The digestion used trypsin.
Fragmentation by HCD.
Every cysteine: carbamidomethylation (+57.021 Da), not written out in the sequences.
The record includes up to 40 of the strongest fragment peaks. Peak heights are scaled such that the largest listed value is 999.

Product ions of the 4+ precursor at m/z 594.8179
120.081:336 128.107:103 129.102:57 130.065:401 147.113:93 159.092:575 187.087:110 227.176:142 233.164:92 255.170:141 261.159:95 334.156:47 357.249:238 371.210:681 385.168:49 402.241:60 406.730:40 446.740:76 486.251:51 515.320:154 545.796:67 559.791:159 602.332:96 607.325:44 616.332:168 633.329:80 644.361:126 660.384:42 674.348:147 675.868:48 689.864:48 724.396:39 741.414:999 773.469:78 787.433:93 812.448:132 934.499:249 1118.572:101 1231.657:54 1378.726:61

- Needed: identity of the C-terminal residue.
  Residue: lysine (K).

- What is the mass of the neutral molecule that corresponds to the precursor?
  Mass (neutral) 2375.242 Da, computed as (m/z − 1.00728) × 4.

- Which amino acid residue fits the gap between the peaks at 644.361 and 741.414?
  The gap amounts to 97.053; the matching residue is proline (P) at residue mass 97.053.

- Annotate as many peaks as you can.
  741.414 [y7] | 371.210 [y7^2] | 159.092 [imm(W)] | 120.081 [imm(F)] | 357.249 [y3] | 616.332 [b10^2] | 559.791 [b9^2] | 515.320 [y5] | 812.448 [y8] | 644.361 [y6] | 1118.572 [b9] | 261.159 [int. FI] | 147.113 [y1] | 233.164 [int. FI-28] | 1378.726 [b11] | 129.102 [y1-18] | 1231.657 [b10] | 486.251 [b8^2] | 385.168 [int. APES] | 689.864 [b11^2] | 334.156 [int. FW] | 607.325 [b10-18^2] | 406.730 [y8^2]

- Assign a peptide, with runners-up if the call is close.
  * [+42.0106]-ESKKEDLVFIFWAPESAPLK	firm, 99%

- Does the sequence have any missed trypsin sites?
  Missed cleavages: 2; C-terminal to K3 and K4.

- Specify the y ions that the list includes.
  y1, y3, y5, y6, y7 and y8.

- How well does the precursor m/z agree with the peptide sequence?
  The calculated m/z is 594.8176, so the error is +0.5 ppm.

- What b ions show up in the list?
  b8, b9, b10 and b11.